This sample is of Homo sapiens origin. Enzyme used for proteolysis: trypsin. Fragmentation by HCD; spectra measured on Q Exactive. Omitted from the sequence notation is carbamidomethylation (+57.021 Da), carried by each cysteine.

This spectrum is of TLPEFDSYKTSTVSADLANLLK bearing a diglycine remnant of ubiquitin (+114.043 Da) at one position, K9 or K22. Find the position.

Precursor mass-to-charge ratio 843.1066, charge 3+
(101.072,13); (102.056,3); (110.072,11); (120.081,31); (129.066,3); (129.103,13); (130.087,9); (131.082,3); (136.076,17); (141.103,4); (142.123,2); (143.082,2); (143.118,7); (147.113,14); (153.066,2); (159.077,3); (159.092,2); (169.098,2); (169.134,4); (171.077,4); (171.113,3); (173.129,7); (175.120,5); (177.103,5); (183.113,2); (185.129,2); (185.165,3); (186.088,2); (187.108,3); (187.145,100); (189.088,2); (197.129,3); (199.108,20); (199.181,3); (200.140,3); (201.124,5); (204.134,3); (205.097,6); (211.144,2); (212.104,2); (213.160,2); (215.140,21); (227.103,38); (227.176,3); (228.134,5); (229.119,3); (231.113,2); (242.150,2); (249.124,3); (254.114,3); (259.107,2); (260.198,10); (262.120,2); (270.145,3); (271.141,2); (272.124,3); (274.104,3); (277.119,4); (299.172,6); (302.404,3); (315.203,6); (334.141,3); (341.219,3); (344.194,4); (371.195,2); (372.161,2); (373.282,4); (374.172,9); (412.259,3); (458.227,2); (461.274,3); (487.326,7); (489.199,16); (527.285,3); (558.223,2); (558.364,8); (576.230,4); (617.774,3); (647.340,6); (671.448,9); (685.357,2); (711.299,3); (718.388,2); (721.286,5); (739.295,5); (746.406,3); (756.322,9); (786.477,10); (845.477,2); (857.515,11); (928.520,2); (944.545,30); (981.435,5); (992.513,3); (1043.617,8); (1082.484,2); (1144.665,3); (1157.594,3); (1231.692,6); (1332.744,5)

Supporting ion data: y(1) at 147.113, y(8) at 857.515 and y(9) at 944.545. Fit: K9, not K22. The modification is assigned to K9: TLPEFDSYK(gg)TSTVSADLANLLK.

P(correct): 99%
Matched peaks: 102.056: Imm-E; 120.081: Imm-F; 129.103: y(1)-H2O; 130.087: y(1)-NH3; 131.082: int(SA-CO); 136.076: Imm-Y; 147.113: y(1); 159.077: int(SA); 169.098: int(VS-H2O); 171.077: int(TS-H2O); 173.129: int(TV-CO); 183.113: int(TV-H2O); 185.129: int(LA); 186.088: int(AN); 187.108: int(VS); 187.145: y(3)++; 189.088: int(TS); 197.129: b(2)-H2O; 199.108: int(PE-CO); 199.181: int(LL-CO); 200.140: int(NL-CO); 201.124: int(TV); 211.144: int(LP); 215.140: b(2); 227.103: int(PE); 227.176: int(LL); 228.134: int(NL); 229.119: int(DL); 249.124: int(EF-CO); 259.107: int(EF-H2O); 260.198: y(2); 274.104: int(SAD); 277.119: int(EF); 299.172: int(LAN); 341.219: int(NLL); 344.194: int(K(gg)T); 371.195: int(ADLA); 373.282: y(3); 374.172: int(PEF); 412.259: int(LANL); 487.326: y(4); 489.199: int(PEFD); 558.364: y(5); 576.230: int(PEFDS); 671.448: y(6); 739.295: int(PEFDSY); 786.477: y(7); 857.515: y(8); 944.545: y(9); 1043.617: y(10); 1144.665: y(11); 1231.692: y(12); 1332.744: y(13)
Likely interfering peptide: GFEFTLM(ox)VVGESGLGK (2+, m/z 843.93): 204.134: y(2); 205.097: b(2); 334.141: b(3); 461.274: y(5); 647.340: y(7); 746.406: y(8); 845.477: y(9); 992.513: y(10)